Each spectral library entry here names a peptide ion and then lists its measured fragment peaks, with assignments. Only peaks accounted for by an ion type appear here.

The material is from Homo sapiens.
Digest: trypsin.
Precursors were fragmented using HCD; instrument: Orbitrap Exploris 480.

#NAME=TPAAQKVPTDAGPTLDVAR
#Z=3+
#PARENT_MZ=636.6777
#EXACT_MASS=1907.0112
127.087, 14.0 "internal GP-CO"
141.102, 14.0 "internal PA-CO"
143.082, 9.6 "internal AA"
155.082, 9.4 "internal GP"
169.097, 15.7 "internal PA"
171.113, 59.5 "a2"
175.119, 33.6 "y1"
181.097, 10.0 "b2-H2O"
199.107, 49.6 "b2"
200.104, 8.1 "internal AQ"
240.134, 21.6 "internal PAA"
246.155, 8.7 "y2"
252.134, 6.8 "b3-H2O"
257.161, 9.9 "internal QK"
270.144, 22.1 "b3"
271.140, 11.4 "internal AAQ"
314.134, 17.1 "internal PTD"
328.198, 6.8 "y3-NH3"
341.179, 10.6 "b4"
345.225, 31.1 "y3"
368.193, 8.6 "internal PAAQ"
385.172, 8.7 "internal PTDA"
386.221, 53.5 "y7^2"
460.251, 34.8 "y4"
469.239, 13.6 "b5"
496.287, 7.3 "internal PAAQK"
573.334, 36.2 "y5"
595.354, 13.6 "internal PAAQKV"
597.333, 17.4 "b6"
606.815, 18.2 "y12^2"
674.381, 42.3 "y6"
678.397, 14.2 "b7-H2O"
696.405, 19.9 "b7"
771.435, 75.0 "y7"
811.425, 11.0 "y8-NH3"
828.455, 65.5 "y8"
899.493, 39.7 "y9"
1014.521, 27.6 "y10"
1115.578, 13.5 "y11"
1137.590, 9.0 "b12"
1212.621, 100.0 "y12"
1311.688, 10.8 "y13"
END
Match confidence: 99%

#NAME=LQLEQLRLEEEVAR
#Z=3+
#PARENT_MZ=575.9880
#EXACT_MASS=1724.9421
158.091, 3.0 "y1-NH3"
175.119, 21.2 "y1"
214.153, 3.8 "a2"
225.123, 12.2 "b2-NH3"
242.150, 19.8 "b2"
345.220, 3.6 "y3"
474.267, 6.6 "y4"
501.265, 3.2 "y8^2"
557.815, 5.6 "y9^2"
603.306, 7.0 "y5"
613.320, 3.1 "y10-NH3^2"
621.841, 13.7 "y10^2"
686.364, 29.5 "y11^2"
732.341, 2.8 "y6"
734.385, 3.0 "y12-NH3^2"
742.905, 100.0 "y12^2"
797.930, 4.9 "y13-H2O^2"
798.422, 32.6 "y13-NH3^2"
806.934, 22.4 "y13^2"
827.419, 2.9 "y7-H2O"
845.444, 4.8 "y7"
984.501, 2.3 "y8-NH3"
END
Match confidence: 99%